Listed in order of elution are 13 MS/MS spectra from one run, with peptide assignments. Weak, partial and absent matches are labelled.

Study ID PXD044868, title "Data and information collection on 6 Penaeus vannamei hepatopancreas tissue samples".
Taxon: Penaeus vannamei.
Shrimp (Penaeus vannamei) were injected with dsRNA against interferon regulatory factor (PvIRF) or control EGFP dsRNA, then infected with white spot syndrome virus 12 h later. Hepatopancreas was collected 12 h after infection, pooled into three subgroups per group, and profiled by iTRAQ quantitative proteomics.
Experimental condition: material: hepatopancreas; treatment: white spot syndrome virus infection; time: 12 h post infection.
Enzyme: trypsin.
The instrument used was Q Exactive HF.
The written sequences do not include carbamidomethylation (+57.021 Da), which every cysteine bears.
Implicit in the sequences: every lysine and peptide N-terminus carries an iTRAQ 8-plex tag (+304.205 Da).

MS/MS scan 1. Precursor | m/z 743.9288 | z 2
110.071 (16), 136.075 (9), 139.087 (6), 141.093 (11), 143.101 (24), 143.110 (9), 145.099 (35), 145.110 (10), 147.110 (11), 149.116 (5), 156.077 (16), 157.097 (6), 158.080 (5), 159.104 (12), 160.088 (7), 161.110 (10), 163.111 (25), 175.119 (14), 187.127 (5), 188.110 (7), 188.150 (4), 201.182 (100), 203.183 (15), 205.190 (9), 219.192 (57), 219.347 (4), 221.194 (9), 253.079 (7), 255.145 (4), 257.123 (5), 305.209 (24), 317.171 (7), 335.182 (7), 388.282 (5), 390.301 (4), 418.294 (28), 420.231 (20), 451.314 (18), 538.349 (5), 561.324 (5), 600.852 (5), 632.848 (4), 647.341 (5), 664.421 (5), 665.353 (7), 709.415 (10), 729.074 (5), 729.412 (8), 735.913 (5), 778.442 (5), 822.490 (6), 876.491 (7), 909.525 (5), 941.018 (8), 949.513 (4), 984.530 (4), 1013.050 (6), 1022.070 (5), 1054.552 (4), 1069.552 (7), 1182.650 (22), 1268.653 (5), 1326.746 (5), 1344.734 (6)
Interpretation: LCSIGNSK, probability 90%
PTMs: only the fixed ones
Intensity explained: 18%
Bond coverage: 6 of 7
Measured neutral mass: 1485.843 Da
Peak identities: y1 +K at 451.314, y2 +S at 538.349, y4 +GN at 709.415, y5 +I at 822.490, y6 +S at 909.525, y7 +C at 1069.552, b1 +L at 418.294, b3 +CS at 665.353, b4 +I at 778.442, b6 +GN at 949.513, b3-H2O at 647.341, a1 at 390.301, intact tag at 305.209

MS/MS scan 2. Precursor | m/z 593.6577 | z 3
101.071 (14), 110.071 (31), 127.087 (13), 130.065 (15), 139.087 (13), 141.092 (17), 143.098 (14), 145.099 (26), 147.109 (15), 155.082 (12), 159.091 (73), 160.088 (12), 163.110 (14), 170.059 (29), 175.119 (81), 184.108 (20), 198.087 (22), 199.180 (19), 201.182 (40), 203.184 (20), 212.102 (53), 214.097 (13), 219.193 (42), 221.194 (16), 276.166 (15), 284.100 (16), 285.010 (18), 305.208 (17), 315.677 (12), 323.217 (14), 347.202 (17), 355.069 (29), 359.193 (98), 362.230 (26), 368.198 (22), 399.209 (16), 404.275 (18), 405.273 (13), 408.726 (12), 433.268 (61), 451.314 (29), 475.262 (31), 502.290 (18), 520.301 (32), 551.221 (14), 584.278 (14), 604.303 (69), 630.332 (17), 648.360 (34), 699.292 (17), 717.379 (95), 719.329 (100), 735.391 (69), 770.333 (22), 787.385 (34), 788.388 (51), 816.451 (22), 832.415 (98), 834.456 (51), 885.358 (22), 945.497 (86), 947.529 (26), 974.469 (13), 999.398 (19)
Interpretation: GASQSVILDEQATR, probability 99%
PTMs: only the fixed ones
Intensity explained: 47%
Bond coverage: 13 of 13
Measured neutral mass: 1777.951 Da
Peak identities: y1 +R at 175.119, y2 +T at 276.166, y3 +A at 347.202, y4 +Q at 475.262, y5 +E at 604.303, y6 +D at 719.329, y7 +L at 832.415, y8 +I at 945.497, y11++ +QSV at 630.332, b1 +G at 362.230, b2 +A at 433.268, b3 +S at 520.301, b4 +Q at 648.360, b5 +S at 735.391, b6 +V at 834.456, b3-H2O at 502.290, b5-H2O at 717.379, b6-H2O at 816.451, a2 at 405.273, imm. Q at 101.071

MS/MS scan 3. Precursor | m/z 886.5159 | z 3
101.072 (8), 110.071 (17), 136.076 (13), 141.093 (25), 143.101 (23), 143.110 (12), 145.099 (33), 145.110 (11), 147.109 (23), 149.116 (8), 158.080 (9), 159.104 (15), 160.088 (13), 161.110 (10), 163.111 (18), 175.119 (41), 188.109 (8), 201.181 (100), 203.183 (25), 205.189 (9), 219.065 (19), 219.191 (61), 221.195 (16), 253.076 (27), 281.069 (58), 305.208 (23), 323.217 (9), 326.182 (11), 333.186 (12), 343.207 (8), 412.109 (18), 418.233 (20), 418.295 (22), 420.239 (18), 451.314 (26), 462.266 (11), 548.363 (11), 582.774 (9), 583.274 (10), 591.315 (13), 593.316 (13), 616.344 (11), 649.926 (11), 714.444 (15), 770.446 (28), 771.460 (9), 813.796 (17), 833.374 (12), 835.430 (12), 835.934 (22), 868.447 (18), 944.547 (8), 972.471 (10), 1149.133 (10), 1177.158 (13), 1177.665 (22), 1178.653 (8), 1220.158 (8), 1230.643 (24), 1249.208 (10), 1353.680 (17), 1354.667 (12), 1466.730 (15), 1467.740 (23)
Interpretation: KKEEPTFDLLSNPAR, probability 90%
PTMs: only the fixed ones
Intensity explained: 14%
Bond coverage: 5 of 14
Measured neutral mass: 2656.526 Da
Peak identities: y1 +R at 175.119, y3 +PA at 343.207, y7 at 770.446, y11 at 1230.643, b3++ +KKE at 649.926, b4++ +E at 714.444, b8++ at 944.547, y3-NH3 at 326.182, y8-NH3 at 868.447

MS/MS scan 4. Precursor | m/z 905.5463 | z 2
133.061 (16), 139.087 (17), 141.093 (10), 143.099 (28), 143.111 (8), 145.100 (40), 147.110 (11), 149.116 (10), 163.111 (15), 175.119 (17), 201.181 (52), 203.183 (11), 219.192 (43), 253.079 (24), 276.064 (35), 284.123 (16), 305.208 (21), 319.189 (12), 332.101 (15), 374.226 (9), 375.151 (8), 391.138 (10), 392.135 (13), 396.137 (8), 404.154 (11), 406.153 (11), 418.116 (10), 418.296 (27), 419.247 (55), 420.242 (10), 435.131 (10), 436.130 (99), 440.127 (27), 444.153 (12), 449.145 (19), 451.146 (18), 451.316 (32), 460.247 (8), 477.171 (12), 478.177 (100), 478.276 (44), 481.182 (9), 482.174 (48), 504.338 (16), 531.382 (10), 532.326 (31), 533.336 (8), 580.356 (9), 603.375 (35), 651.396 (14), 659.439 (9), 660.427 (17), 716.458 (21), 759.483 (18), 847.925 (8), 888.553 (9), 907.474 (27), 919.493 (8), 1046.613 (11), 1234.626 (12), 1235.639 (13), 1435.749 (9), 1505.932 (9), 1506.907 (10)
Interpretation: NLALTTQIAEK, probability 90%
PTMs: only the fixed ones
Intensity explained: 11%
Bond coverage: 6 of 10
Measured neutral mass: 1809.078 Da
Peak identities: y1 +K at 451.316, y2 +E at 580.356, y3 +A at 651.396, b3 +NLA at 603.375, b4 +L at 716.458, b7 +TTQ at 1046.613, a2 at 504.338

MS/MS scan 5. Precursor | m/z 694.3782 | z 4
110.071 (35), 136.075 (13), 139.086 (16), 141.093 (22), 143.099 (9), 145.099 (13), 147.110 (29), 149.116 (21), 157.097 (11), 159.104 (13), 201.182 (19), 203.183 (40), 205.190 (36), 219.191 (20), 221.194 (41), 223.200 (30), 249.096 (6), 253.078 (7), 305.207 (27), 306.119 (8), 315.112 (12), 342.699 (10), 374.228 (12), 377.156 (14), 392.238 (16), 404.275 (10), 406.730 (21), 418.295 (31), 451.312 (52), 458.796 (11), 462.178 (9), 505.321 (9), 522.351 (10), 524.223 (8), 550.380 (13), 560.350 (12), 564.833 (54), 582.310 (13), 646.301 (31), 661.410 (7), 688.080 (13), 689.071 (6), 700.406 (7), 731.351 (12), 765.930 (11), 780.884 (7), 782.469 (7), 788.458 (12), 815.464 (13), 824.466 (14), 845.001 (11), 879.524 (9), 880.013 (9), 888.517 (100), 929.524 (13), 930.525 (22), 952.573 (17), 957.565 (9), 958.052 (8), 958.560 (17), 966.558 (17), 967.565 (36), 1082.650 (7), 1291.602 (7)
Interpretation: IHEQVQENNSIIDDLDRK, probability 50%
Measured neutral mass: 2773.484 Da
Peak identities: y1 +K at 451.312, b1 +I at 418.295, b3++ +HE at 342.699, b4++ +Q at 406.730, imm. H at 110.071

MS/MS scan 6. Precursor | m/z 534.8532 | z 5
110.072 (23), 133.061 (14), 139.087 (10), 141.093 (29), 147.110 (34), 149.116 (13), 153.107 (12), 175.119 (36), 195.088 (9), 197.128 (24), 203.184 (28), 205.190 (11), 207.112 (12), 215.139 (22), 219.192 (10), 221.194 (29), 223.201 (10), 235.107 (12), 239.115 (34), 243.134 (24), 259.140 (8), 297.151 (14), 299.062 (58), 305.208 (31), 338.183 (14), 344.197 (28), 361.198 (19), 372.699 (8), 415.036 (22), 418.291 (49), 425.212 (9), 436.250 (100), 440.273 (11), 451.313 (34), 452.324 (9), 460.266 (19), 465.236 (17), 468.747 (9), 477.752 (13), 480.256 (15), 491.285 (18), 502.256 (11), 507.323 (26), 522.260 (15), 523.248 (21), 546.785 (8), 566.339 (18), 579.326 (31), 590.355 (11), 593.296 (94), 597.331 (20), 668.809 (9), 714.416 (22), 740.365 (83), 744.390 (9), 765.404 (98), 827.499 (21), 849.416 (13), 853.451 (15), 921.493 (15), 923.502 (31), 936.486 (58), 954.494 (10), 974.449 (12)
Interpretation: THVEYSANQGSFADDFHVWR, probability 90%
PTMs: only the fixed ones
Intensity explained: 13%
Bond coverage: 9 of 19
Measured neutral mass: 2669.230 Da
Peak identities: y1 +R at 175.119, y2 +W at 361.198, y3 +V at 460.266, y4 +H at 597.331, y5 +F at 744.390, y5++ at 372.699, y7 +DD at 974.449, y8++ +A at 523.248, y11++ +GSF at 668.809, b7++ at 546.785, b6-H2O++ at 502.256, imm. H at 110.072

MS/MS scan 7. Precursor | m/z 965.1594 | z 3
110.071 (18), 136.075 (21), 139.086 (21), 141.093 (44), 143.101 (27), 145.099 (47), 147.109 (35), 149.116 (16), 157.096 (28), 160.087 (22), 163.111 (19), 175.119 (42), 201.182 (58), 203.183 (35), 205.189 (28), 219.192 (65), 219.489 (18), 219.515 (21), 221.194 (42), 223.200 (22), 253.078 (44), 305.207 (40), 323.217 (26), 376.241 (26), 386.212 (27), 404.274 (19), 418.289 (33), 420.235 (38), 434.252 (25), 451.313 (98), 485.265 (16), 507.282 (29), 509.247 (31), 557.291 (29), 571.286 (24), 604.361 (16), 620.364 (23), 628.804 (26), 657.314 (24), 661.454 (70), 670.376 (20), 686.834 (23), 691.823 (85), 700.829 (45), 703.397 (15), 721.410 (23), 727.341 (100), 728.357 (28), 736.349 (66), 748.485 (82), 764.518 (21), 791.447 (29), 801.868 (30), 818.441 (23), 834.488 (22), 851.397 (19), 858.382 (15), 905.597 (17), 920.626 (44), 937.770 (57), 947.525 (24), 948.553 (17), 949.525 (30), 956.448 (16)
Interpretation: DHIGIEGDDGSAMVEDTVSPIK, probability 99%
PTMs: only the fixed ones
Intensity explained: 37%
Bond coverage: 14 of 21
Measured neutral mass: 2892.456 Da
Peak identities: y1 +K at 451.313, y3 +PI at 661.454, y4 +S at 748.485, b1 +D at 420.235, b2 +H at 557.291, b3 +I at 670.376, b6++ +GIE at 485.265, b8++ +GD at 571.286, b9++ +D at 628.804, b10++ +G at 657.314, b11++ +S at 700.829, b12++ +A at 736.349, b13++ +M at 801.868, b14++ +V at 851.397, b11-H2O++ at 691.823, b12-H2O++ at 727.341, imm. H at 110.071

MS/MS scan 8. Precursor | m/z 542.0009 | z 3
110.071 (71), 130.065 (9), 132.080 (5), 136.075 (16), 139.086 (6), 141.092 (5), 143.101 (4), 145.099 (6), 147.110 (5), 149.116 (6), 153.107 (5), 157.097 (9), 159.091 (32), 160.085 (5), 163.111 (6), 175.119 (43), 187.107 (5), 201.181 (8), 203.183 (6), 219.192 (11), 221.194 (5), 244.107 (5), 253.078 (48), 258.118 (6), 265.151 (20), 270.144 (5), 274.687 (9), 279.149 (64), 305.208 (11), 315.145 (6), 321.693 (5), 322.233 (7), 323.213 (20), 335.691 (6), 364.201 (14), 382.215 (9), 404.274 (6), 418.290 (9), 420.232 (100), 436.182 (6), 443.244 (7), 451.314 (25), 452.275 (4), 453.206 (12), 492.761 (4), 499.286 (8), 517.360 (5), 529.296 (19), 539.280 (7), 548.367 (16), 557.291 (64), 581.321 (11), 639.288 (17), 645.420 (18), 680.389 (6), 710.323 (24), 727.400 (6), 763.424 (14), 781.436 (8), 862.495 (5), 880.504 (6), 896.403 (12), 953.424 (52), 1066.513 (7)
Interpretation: FEVTVVPPK, probability 90%
PTMs: only the fixed ones
Intensity explained: 14%
Bond coverage: 8 of 8
Measured neutral mass: 1622.981 Da
Peak identities: y1 +K at 451.314, y2 +P at 548.367, y2++ at 274.687, y3 +P at 645.420, y3++ at 323.213, b1 +F at 452.275, b2 +E at 581.321, b3 +V at 680.389, b4 +T at 781.436, b5 +V at 880.504, b4-H2O at 763.424, b5-H2O at 862.495
Probably co-isolated: DHIGWAWYDR, 3+, precursor 541.60. Ions: y1 at 175.119, y3 at 453.206, b2 at 557.291, y4 at 639.288, y5 at 710.323, b4 at 727.400, y6 at 896.403, y7 at 953.424

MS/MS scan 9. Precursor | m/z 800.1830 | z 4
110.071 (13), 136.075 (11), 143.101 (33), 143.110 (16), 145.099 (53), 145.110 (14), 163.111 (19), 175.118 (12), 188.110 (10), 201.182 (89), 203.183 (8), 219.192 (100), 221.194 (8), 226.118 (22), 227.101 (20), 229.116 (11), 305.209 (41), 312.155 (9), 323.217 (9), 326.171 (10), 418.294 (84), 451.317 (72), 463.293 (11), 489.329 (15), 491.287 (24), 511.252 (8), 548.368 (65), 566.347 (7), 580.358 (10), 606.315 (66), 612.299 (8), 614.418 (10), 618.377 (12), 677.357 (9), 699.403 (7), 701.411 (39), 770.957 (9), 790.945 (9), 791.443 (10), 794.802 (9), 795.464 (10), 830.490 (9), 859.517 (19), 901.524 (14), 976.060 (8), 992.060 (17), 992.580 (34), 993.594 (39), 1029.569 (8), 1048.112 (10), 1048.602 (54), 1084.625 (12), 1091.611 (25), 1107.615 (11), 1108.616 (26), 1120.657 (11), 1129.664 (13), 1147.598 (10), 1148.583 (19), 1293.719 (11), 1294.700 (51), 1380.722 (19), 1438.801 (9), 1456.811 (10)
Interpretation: LPVSEAQSTIDSAPEVGQPQPVDPK, probability 90%
PTMs: only the fixed ones
Intensity explained: 25%
Bond coverage: 8 of 24
Measured neutral mass: 3196.703 Da
Peak identities: y1 +K at 451.317, y2 +P at 548.368, y5 +PVD at 859.517, y7 +PQ at 1084.625, b1 +L at 418.294, b3 +PV at 614.418, b5 +SE at 830.490, b6 +A at 901.524, internal-PVD at 312.155, internal-PEV at 326.171, internal-PEVGQ at 511.252, internal-PVSEAQ at 612.299, intact tag at 305.209

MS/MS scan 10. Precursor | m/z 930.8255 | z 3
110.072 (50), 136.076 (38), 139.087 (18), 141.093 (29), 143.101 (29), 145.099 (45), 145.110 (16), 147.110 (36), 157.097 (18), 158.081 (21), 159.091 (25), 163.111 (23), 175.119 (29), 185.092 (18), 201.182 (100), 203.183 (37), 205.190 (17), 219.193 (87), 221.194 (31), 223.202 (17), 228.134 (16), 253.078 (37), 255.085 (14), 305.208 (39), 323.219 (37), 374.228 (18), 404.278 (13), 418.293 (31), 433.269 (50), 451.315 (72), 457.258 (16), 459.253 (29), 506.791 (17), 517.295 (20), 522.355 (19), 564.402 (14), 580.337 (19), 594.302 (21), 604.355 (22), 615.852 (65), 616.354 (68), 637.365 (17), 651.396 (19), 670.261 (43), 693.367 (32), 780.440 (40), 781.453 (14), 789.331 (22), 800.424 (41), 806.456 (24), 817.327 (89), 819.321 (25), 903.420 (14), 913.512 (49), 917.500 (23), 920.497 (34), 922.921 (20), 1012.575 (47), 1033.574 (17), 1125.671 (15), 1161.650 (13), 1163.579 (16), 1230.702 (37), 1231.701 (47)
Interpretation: QFGYIVLTTSGGVMDHEEAK, probability 99%
PTMs: only the fixed ones
Intensity explained: 27%
Bond coverage: 13 of 19
Measured neutral mass: 2789.455 Da
Peak identities: y1 +K at 451.315, y2 +A at 522.355, y3 +E at 651.396, y4 +E at 780.440, y5 +H at 917.500, y5++ at 459.253, y7 +MD at 1163.579, b1 +Q at 433.269, b2 +F at 580.337, b3 +G at 637.365, b4 +Y at 800.424, b5 +I at 913.512, b6 +V at 1012.575, b7 +L at 1125.671, imm. H at 110.072, imm. Y at 136.076

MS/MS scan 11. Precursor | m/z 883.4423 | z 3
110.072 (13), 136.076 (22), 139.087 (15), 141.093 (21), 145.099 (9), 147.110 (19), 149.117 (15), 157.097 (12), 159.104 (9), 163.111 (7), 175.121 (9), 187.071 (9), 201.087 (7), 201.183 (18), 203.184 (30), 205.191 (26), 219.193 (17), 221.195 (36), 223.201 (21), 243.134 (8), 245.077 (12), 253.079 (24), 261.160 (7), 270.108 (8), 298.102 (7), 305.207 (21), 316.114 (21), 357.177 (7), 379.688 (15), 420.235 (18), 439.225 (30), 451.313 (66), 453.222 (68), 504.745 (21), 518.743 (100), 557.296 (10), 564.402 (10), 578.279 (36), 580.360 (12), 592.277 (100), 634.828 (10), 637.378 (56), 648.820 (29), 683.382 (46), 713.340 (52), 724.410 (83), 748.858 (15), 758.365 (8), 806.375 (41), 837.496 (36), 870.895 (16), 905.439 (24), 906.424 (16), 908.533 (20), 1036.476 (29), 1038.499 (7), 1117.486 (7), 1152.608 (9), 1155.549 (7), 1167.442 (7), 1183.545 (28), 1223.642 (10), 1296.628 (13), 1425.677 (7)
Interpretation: DHSGGFMFIEADEALSGEK, probability 99%
PTMs: only the fixed ones
Intensity explained: 65%
Bond coverage: 16 of 18
Measured neutral mass: 2647.305 Da
Peak identities: y1 +K at 451.313, y2 +E at 580.360, y3 +G at 637.378, y4 +S at 724.410, y5 +L at 837.496, y6 +A at 908.533, y8 +DE at 1152.608, y9 +A at 1223.642, b1 +D at 420.235, b2 +H at 557.296, b5 +SGG at 758.365, b5++ at 379.688, b6 +F at 905.439, b6++ at 453.222, b7 +M at 1036.476, b7++ at 518.743, b8 +F at 1183.545, b8++ at 592.277, b9 +I at 1296.628, b9++ at 648.820, b10 +E at 1425.677, b10++ at 713.340, b11++ +A at 748.858, b12++ +D at 806.375, b13++ +E at 870.895, b14++ +A at 906.424, a8 at 1155.549, internal-AD at 187.071, internal-EA at 201.087, internal-IE at 243.134, internal-DE at 245.077, internal-FI at 261.160, internal-EAD-H2O at 298.102, internal-EAD at 316.114, imm. H at 110.072

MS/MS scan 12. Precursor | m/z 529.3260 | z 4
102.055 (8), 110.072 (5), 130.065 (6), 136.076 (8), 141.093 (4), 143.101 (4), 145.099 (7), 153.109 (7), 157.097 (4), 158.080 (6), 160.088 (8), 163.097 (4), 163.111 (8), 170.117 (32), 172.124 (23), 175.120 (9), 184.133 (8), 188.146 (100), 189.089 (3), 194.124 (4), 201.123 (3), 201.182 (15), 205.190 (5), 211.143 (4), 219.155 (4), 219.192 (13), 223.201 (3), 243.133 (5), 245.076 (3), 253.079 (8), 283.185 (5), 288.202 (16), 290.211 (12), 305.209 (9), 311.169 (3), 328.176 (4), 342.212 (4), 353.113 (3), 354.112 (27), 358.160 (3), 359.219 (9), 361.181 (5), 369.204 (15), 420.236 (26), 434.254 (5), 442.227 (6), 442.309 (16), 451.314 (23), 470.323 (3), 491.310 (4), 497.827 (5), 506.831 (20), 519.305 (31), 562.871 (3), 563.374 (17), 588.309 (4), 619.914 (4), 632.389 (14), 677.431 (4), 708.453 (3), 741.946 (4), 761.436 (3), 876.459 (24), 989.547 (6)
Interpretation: HRYDLLEKK, probability 99%
PTMs: only the fixed ones
Intensity explained: 23%
Bond coverage: 6 of 8
Measured neutral mass: 2113.275 Da
Peak identities: y1 +K at 451.314, y2++ +K at 442.309, y3++ +E at 506.831, y4++ +L at 563.374, y5++ +L at 619.914, y6++ +D at 677.431, b3 +HRY at 761.436, b4 +D at 876.459, b5 +L at 989.547, y3-H2O++ at 497.827, imm. E at 102.055, imm. H at 110.072, imm. Y at 136.076, intact tag at 305.209

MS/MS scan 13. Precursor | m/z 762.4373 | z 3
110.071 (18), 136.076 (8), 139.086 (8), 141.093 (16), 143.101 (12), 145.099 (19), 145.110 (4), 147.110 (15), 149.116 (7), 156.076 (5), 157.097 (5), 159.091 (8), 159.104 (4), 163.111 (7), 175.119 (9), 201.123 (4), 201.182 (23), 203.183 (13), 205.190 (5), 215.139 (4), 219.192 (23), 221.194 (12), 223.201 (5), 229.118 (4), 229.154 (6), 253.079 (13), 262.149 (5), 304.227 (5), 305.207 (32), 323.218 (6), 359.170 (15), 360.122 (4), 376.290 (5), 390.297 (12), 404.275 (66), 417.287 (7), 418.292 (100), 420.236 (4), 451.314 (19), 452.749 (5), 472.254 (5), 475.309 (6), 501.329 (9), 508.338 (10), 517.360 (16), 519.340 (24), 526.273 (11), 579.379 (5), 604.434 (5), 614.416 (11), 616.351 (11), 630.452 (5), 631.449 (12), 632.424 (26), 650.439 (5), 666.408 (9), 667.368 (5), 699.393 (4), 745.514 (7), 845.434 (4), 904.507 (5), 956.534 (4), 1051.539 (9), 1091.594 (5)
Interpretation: AALSAEGM(+15.99)ILTAAVSAGK, probability 90%
PTMs: oxidation on M8
Intensity explained: 8%
Bond coverage: 6 of 17
Measured neutral mass: 2284.290 Da
Peak identities: y1 +K at 451.314, y2 +G at 508.338, y3 +A at 579.379, y4 +S at 666.408, b7 at 904.507, b8 +M(+15.99) at 1051.539